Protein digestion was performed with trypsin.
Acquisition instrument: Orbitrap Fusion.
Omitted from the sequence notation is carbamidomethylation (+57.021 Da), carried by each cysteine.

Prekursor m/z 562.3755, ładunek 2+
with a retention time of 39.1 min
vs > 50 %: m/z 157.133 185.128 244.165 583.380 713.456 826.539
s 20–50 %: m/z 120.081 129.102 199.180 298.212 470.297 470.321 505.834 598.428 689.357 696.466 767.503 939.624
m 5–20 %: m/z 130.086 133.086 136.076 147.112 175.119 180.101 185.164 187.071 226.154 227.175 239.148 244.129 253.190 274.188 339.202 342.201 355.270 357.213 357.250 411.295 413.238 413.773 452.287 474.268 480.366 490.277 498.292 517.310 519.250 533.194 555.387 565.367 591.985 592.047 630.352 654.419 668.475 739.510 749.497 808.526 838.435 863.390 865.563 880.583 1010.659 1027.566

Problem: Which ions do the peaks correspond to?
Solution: 129.102 is y1-H2O+, 130.086 is y1-NH3+, 147.112 is y1+, 157.133 is a2+, 185.128 is b2+, 199.180 is int IL-CO, 226.154 is y2-H2O+, 227.175 is int IL, 244.129 is int DK, 244.165 is y2+, 298.212 is b3+, 342.201 is int ILD, 355.270 is int KLL, 357.213 is int LDK, 357.250 is y3+, 411.295 is b4+, 413.238 is int AILD, 413.773 is y7++, 470.297 is int ILDK, 505.834 is y9++, 598.428 is y5+, 654.419 is b6+, 713.456 is y6+, 739.510 is a7+, 749.497 is b7-H2O+, 767.503 is b7+, 808.526 is y7-H2O+, 826.539 is y7+, 880.583 is b8+, 939.624 is y8+, 1010.659 is y9+

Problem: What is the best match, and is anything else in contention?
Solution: LAILDKLLPK
Confidence: secure

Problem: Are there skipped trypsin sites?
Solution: The missed-cleavage count is 1, with no cut after K6.

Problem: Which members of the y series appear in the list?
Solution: y1, y2, y3, y5, y6, y7, y8 and y9.

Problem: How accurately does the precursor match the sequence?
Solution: Expected m/z 562.3761; deviation -1.1 ppm.